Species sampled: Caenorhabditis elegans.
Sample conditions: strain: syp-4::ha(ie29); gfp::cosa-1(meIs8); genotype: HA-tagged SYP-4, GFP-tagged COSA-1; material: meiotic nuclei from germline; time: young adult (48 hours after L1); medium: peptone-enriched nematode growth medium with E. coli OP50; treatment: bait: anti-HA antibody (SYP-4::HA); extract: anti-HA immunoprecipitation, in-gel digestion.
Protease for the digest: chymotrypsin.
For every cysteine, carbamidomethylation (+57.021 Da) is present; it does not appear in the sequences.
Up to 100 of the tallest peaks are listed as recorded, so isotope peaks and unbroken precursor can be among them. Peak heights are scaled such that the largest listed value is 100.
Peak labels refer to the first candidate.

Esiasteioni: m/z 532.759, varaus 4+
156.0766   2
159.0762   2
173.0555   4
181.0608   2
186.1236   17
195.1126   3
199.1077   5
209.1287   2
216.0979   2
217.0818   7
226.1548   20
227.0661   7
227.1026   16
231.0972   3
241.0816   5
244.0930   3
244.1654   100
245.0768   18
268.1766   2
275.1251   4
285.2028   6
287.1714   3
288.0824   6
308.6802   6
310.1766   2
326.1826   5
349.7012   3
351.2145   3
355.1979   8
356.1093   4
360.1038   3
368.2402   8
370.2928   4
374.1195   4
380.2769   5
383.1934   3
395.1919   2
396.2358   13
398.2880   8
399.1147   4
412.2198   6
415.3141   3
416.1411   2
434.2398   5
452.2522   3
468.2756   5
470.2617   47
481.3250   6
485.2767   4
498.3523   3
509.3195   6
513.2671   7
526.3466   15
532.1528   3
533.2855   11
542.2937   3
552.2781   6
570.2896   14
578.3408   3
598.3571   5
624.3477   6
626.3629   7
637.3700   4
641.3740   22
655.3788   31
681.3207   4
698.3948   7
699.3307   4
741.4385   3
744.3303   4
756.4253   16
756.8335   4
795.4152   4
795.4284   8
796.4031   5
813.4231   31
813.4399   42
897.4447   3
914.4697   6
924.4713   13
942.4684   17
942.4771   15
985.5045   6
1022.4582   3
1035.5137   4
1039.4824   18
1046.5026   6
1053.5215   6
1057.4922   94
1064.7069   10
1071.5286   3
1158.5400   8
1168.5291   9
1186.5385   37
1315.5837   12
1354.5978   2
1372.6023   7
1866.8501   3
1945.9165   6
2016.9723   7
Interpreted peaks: 159.0762: int(GT), 173.0555: int(DG), 186.1236: int(GK), 199.1077: int(PE-CO), 216.0979: int(GTG), 217.0818: int(DE-CO), 226.1548: y2-H2O, 227.0661: int(DE-H2O), 227.1026: int(PE), 244.0930: int(QD), 244.1654: y2, 245.0768: int(DE), 268.1766: b2-NH3, 285.2028: b2, 287.1714: int(TGK), 288.0824: int(DGD), 349.7012: b6 2+, 355.1979: y3-H2O, 356.1093: int(EDE-H2O), 360.1038: int(DED), 370.2928: a3, 374.1195: int(EDE), 380.2769: b3-H2O, 398.2880: b3, 412.2198: int(GKPE), 416.1411: int(QDGD), 452.2522: y4-H2O, 470.2617: y4, 498.3523: a4, 509.3195: b4-NH3, 526.3466: b4, 598.3571: y5, 624.3477: b5-NH3, 637.3700: y6-H2O, 641.3740: b5, 655.3788: y6, 698.3948: b6, 744.3303: y14 2+, 756.4253: y7, 756.8335: b14-H2O 2+, 795.4152: b7-H2O, 796.4031: b7-NH3, 813.4231: b7, 813.4399: y8, 914.4697: a8, 942.4684: b8, 1039.4824: b9-H2O, 1053.5215: y10-H2O, 1057.4922: b9, 1071.5286: y10, 1158.5400: a10, 1168.5291: b10-H2O, 1186.5385: b10, 1315.5837: b11, 1354.5978: b12-H2O, 1372.6023: b12, 1866.8501: b17-H2O
Peptide matches: {"RKLQDGDEDEEGTGKPEPK": "99%"}
Explained intensity: 76%
Bond coverage: 15 of 18
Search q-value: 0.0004
Protein match: Uncharacterized protein T20B12.3 (T20B12.3, P41843)
Observed mass: 2127.007 Da
Residues the ladder does not order: R1-K2, P16-E17, P18-K19